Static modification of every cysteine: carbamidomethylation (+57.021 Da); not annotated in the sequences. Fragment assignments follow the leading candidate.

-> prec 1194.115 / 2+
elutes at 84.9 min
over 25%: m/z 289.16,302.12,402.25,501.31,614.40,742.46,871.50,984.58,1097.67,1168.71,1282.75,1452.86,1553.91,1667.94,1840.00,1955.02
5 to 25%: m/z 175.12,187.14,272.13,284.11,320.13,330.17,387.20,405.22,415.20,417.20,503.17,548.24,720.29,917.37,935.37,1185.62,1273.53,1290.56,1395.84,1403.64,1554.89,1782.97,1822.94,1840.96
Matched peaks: 175.12 -> y1, 272.13 -> y2-NH3, 289.16 -> y2, 302.12 -> b3-H2O, 320.13 -> b3, 330.17 -> internal TID, 402.25 -> y3, 415.20 -> b4-H2O, 417.20 -> internal STID, 501.31 -> y4, 548.24 -> b5, 614.40 -> y5, 720.29 -> b7, 742.46 -> y6, 871.50 -> y7, 917.37 -> b9-H2O, 935.37 -> b9, 984.58 -> y8, 1097.67 -> y9, 1168.71 -> y10, 1273.53 -> b13-NH3, 1282.75 -> y11, 1290.56 -> b13, 1395.84 -> y12, 1403.64 -> b14, 1452.86 -> y13, 1553.91 -> y14, 1667.94 -> y15, 1782.97 -> y16, 1840.00 -> y17, 1955.02 -> y18
Proposed peptide: MSTIDGDNTGLNALIEQIVINR (99%)
Mods: none | Share of listed intensity explained: 92% | Bonds covered: 19 of 21 | Source protein: Glucosidase II subunit alpha (PSYICH_LOCUS11686, A0A9P0D693) | Position in protein: 805-826 | Protein's organism: Psylliodes chrysocephalus | Order not fixed by the main ion series: M1-T3

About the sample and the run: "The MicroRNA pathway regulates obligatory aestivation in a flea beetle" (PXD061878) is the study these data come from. The specimen is from Psylliodes chrysocephalus. The sample: material: whole body, adult females (pool of 4). Cleaved with trypsin. The instrument in this experiment was Q Exactive; ions were fragmented by HCD.